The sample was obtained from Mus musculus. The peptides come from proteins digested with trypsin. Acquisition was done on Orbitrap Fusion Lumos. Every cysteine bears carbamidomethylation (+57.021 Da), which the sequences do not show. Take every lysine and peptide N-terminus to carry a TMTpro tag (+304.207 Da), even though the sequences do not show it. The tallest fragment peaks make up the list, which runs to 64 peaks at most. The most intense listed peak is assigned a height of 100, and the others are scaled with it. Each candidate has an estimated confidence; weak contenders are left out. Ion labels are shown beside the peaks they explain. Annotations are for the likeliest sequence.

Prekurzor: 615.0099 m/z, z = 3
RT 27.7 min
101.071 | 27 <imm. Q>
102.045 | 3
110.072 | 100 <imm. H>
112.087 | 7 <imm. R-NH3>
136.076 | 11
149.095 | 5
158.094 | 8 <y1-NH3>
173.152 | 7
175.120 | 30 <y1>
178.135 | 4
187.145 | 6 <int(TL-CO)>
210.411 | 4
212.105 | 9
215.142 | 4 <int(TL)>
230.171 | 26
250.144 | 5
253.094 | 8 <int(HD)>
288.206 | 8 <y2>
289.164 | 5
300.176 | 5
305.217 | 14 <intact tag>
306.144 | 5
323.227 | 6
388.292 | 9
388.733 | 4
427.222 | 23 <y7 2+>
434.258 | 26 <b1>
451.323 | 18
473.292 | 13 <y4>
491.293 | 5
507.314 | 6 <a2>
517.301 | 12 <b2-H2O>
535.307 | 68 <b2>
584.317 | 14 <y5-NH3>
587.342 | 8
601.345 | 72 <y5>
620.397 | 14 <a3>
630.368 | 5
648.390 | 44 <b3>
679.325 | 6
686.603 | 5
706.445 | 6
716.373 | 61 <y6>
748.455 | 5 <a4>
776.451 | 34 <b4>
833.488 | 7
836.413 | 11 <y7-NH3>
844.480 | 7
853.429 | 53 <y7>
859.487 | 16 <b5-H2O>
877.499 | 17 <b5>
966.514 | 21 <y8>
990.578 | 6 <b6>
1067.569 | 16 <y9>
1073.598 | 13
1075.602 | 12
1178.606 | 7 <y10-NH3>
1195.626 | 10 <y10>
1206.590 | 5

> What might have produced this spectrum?
ETLQTLHDQGQLR (0.99)

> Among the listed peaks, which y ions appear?
y1, y2, y4, y5, y6, y7, y8, y9 and y10.

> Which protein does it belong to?
Carnosine synthase 1 (Carns1, Q6ZPS2), residues 757 to 769.

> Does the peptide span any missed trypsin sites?
Missed sites: 0.